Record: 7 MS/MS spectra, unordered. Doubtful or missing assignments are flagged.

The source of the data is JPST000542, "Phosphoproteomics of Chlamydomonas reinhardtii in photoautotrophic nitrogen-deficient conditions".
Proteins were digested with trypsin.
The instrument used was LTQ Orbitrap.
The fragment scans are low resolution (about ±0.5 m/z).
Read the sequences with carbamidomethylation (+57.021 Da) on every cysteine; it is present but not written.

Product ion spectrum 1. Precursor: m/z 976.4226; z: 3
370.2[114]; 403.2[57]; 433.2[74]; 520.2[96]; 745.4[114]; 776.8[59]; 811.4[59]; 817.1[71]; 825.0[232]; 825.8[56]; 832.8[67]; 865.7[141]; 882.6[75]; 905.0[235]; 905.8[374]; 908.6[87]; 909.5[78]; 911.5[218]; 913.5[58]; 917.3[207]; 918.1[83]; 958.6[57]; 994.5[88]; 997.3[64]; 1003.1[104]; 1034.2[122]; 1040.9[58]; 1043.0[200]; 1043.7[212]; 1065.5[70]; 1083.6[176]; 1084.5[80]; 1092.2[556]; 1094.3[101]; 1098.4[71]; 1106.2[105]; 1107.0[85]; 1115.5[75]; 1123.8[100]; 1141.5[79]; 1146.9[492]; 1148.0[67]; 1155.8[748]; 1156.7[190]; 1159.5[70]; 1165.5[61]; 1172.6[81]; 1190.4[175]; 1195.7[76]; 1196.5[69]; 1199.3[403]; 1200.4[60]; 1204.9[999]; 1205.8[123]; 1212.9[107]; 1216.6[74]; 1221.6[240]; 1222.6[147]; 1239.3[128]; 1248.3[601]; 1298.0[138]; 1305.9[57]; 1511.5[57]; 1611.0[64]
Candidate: FGEVSPQPGALPHVGM[Oxidation]AAAGGGGS[Phospho]NVS[Phospho]SGR [45%]; else FGEVSPQPGALPHVGM[Oxidation]AAAGGGGS[Phospho]NVSS[Phospho]GR [45%]
Localization is not certain.
Measured neutral mass: 2926.246 Da
Fragment ions under the best match: 1094.3 [y(11)]; 1165.5 [y(12)]; 1511.5 [y(16)]; 1043.7 [y(22)++]; 1092.2 [y(23)++]; 1204.9 [y(25)++]; 1248.3 [y(26)++]; 1298.0 [y(27)++]; 433.2 [b(4)]; 520.2 [b(5)]; 745.4 [b(7)]; 1083.6 [b(11)]; 917.3 [b(19)++]; 1003.1 [b(22)++]; 1221.6 [b(26)++]; 1043.0 [y(23)-H3PO4++]; 1195.7 [y(25)-H2O++]; 1199.3 [y(26)-H3PO4++]; 1239.3 [y(26)-H2O++]; 1065.5 [b(11)-H2O]; 1106.2 [b(24)-H2O++]; 908.6 [b(19)-H2O++ or y(28)+++]; 1155.8 [y(24)++ or y(25)-H3PO4++]; 1212.9 [b(26)-H2O++ or b(26)-NH3++]; 1084.5 [b(11) M+1]

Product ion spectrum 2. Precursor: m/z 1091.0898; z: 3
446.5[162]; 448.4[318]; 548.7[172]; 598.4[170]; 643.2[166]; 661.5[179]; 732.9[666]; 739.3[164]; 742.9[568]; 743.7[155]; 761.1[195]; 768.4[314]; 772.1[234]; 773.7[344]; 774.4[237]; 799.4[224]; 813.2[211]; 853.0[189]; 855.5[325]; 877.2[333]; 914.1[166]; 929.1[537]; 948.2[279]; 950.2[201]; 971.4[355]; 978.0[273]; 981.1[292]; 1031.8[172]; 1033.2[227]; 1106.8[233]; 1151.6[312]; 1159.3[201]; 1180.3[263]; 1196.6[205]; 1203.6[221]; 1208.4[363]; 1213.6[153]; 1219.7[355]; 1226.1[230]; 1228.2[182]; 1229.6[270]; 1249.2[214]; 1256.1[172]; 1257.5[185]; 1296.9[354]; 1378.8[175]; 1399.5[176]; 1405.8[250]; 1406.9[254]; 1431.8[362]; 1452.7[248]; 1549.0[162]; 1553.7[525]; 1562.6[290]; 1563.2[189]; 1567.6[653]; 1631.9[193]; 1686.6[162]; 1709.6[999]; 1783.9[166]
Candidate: [Gln->pyro-Glu]-QPSM[Oxidation]GYGGGGGS[Phospho]AATGFAADPGNAAAGGGGGFEDEF [40%]; else [Gln->pyro-Glu]-QPS[Phospho]M[Oxidation]GYGGGGGSAATGFAADPGNAAAGGGGGFEDEF [10%]; else [Gln->pyro-Glu]-QPSM[Oxidation]GYGGGGGSAAT[Phospho]GFAADPGNAAAGGGGGFEDEF [5%]
Localization is not certain.
Measured neutral mass: 3270.248 Da
Fragment ions under the best match: 914.1 [y(9)]; 971.4 [y(10)]; 1452.7 [y(16)]; 1567.6 [y(17)]; 1709.6 [y(19)]; 948.2 [b(11)]; 1257.5 [b(14)]; 1562.6 [b(17)]; 853.0 [b(19)++]; 1208.4 [b(28)++]; 1431.8 [b(33)++]; 1553.7 [b(35)++]; 768.4 [b(18)-H3PO4++]; 1686.6 [b(19)-H2O]; 1256.1 [b(30)-H2O++]; 1159.3 [b(14)-H3PO4 or b(28)-H3PO4++]

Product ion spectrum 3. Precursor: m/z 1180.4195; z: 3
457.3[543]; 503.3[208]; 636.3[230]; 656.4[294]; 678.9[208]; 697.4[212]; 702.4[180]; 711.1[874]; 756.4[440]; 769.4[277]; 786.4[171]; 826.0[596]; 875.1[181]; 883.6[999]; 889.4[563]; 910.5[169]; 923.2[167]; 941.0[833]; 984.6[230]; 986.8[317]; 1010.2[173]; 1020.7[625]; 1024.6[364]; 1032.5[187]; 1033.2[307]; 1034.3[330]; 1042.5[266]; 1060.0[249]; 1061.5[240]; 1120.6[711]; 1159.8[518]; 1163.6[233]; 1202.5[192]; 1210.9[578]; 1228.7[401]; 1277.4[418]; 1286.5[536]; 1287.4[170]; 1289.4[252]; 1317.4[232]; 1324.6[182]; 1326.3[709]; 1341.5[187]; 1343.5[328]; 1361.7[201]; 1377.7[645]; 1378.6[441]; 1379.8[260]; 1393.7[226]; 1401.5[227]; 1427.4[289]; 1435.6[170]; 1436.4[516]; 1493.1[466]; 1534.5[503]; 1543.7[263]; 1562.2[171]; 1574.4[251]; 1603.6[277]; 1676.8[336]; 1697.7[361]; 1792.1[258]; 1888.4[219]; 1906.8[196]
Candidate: AAAKDDS[Phospho]DDDEEDSDDDDDDEDM[Oxidation]EEAKPAAAK [75%]; else AAAKDDSDDDEEDS[Phospho]DDDDDDEDM[Oxidation]EEAKPAAAK [15%]
Localization is not certain.
Measured neutral mass: 3538.237 Da
Fragment ions under the best match: 656.4 [y(7)]; 1061.5 [y(10)]; 711.1 [y(13)++]; 826.0 [y(15)++]; 883.6 [y(16)++]; 941.0 [y(17)++]; 1228.7 [y(22)++]; 1286.5 [y(23)++]; 1343.5 [y(24)++]; 1377.7 [b(24)++]; 1435.6 [y(26)-H3PO4++]; 756.4 [b(8)-H3PO4]; 1906.8 [b(18)-H3PO4]; 1393.7 [b(25)-H3PO4++]; 457.3 [y(5) or b(5)]; 1493.1 [b(27)-H3PO4++ or y(27)-H3PO4++]

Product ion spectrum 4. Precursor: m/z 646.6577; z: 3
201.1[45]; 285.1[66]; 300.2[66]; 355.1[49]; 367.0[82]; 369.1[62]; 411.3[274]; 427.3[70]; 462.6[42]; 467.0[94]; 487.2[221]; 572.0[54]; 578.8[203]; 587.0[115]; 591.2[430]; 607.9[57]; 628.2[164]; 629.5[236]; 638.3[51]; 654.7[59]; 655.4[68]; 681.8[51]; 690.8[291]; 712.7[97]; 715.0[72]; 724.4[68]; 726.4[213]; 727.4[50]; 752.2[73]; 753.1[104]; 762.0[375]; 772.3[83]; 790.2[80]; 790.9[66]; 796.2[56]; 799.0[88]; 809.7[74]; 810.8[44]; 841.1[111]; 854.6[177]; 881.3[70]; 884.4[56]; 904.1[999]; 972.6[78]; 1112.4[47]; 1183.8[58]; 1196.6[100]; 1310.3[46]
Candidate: TVSDS[Phospho]ATVAAAAALAAAGGAVL [30%]; else TVS[Phospho]DSATVAAAAALAAAGGAVL [25%]; else TVSDSAT[Phospho]VAAAAALAAAGGAVL [25%]; else T[Phospho]VSDSATVAAAAALAAAGGAVL [10%]
Localization is not certain.
Measured neutral mass: 1936.951 Da
Fragment ions under the best match: 487.2 [y(6)]; 629.5 [y(8)]; 884.4 [y(11)]; 1196.6 [y(15)]; 201.1 [b(2)]; 841.1 [b(8)]; 655.4 [b(14)++]; 690.8 [b(15)++]; 726.4 [b(16)++]; 762.0 [b(17)++]; 790.2 [b(18)++]; 854.6 [b(20)++]; 904.1 [b(21)++]; 681.8 [b(15)-H2O++]; 712.7 [b(17)-H3PO4++]; 809.7 [b(19)-H2O++]

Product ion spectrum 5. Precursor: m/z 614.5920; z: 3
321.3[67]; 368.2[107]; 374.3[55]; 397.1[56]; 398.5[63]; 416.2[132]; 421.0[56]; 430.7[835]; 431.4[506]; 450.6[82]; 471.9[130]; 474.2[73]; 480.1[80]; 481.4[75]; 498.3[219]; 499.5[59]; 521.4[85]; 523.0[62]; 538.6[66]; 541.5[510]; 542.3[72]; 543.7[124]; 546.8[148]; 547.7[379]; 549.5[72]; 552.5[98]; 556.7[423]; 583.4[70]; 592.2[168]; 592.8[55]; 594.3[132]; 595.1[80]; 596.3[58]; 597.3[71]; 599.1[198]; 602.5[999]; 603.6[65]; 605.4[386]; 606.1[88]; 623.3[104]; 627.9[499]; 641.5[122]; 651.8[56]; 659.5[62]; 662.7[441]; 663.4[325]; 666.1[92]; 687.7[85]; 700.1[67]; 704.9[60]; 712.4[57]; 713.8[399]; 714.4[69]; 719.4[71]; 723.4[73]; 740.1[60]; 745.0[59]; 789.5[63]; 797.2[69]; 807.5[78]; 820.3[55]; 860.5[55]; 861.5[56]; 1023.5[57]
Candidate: GM[Oxidation]SEAPEAAT[Phospho]AAAATPDGK [70%]; else GM[Oxidation]S[Phospho]EAPEAATAAAATPDGK [20%]
Localization is not certain.
Measured neutral mass: 1840.754 Da
Fragment ions under the best match: 416.2 [y(4)]; 421.0 [b(4)]; 789.5 [b(8)]; 430.7 [b(9)++]; 521.4 [b(10)++]; 556.7 [b(11)++]; 592.2 [b(12)++]; 627.9 [b(13)++]; 663.4 [b(14)++]; 713.8 [b(15)++]; 712.4 [y(8)-H2O]; 474.2 [b(5)-H2O]; 547.7 [b(11)-H2O++]; 543.7 [b(12)-H3PO4++]

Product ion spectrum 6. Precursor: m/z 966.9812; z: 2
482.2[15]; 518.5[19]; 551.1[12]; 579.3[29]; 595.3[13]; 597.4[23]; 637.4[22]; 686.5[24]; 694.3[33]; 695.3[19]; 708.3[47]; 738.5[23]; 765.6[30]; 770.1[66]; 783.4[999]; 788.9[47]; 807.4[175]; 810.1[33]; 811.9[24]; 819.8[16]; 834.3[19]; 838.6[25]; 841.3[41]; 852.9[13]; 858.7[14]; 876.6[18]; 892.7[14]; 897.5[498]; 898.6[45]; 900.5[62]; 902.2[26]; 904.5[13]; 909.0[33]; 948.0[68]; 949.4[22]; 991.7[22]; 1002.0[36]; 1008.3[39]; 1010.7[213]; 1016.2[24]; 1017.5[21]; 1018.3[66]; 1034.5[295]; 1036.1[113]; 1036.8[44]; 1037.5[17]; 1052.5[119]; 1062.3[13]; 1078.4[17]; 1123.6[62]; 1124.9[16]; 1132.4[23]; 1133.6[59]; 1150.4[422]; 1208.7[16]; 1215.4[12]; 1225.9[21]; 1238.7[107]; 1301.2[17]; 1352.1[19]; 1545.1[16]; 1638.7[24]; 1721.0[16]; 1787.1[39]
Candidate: VLS[Phospho]SDIDLLNPPAELEK [65%]; else VLSS[Phospho]DIDLLNPPAELEK [30%]
Localization is not certain.
Measured neutral mass: 1931.948 Da
Fragment ions under the best match: 686.5 [y(6)]; 783.4 [y(7)]; 897.5 [y(8)]; 1010.7 [y(9)]; 1123.6 [y(10)]; 1238.7 [y(11)]; 1036.8 [b(9)]; 1150.4 [b(10)]; 1787.1 [b(16)]; 765.6 [y(7)-H2O]; 811.9 [y(15)-H3PO4++]; 597.4 [b(6)-H3PO4]; 1052.5 [b(10)-H3PO4]; 1132.4 [b(10)-H2O]; 1133.6 [b(10)-NH3]; 898.6 [y(8) M+1]

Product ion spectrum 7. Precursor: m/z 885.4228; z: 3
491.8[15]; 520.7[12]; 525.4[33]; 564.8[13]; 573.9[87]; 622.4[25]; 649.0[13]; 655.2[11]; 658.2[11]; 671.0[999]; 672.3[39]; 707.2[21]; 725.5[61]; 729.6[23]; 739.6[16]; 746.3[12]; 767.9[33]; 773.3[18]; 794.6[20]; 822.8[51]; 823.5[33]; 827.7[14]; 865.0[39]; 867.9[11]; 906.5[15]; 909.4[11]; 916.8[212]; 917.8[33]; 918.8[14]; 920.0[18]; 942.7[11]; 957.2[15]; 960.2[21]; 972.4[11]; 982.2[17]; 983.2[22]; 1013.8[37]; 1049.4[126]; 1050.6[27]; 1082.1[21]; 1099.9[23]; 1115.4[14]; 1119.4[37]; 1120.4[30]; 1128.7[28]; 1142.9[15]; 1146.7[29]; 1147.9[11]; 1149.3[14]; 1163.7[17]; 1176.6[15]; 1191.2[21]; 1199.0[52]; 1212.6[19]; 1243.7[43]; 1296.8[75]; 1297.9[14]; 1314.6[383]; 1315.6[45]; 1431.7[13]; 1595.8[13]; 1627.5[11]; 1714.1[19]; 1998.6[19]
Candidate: DAPSS[Phospho]PTSPEPPAPPPPPPTPLWGGK [55%]; else DAPS[Phospho]SPTSPEPPAPPPPPPTPLWGGK [15%]; else DAPSSPTS[Phospho]PEPPAPPPPPPTPLWGGK [10%]; else DAPSSPT[Phospho]SPEPPAPPPPPPTPLWGGK [10%]
Localization is not certain.
Measured neutral mass: 2653.247 Da
Fragment ions under the best match: 1146.7 [y(11)]; 671.0 [y(13)++]; 916.8 [y(18)++]; 960.2 [y(19)++]; 823.5 [b(8)]; 1049.4 [b(10)]; 1314.6 [b(13)]; 1128.7 [y(11)-H2O]; 725.5 [b(8)-H3PO4]; 573.9 [y(11)++ or b(11)++]; 1050.6 [b(10) M+1]; 1315.6 [b(13) M+1]